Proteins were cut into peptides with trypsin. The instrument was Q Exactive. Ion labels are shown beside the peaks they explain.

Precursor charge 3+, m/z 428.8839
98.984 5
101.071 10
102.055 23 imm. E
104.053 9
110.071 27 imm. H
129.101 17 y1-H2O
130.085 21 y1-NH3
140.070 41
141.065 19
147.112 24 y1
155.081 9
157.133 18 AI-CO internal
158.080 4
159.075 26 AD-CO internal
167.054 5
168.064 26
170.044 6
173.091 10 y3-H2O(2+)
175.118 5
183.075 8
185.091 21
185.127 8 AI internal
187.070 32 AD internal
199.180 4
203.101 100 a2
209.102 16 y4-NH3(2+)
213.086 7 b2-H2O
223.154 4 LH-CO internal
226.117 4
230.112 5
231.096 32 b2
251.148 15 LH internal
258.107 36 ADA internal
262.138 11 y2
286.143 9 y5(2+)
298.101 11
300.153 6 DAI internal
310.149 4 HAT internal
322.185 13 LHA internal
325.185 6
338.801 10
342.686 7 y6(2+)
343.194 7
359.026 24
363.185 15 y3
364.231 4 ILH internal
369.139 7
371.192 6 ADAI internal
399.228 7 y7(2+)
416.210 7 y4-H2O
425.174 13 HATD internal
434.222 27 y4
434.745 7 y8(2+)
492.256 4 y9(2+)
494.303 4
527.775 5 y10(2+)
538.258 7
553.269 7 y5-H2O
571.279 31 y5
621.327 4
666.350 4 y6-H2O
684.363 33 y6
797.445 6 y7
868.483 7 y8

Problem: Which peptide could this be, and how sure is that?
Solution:
* TEADAILHATDK | 99%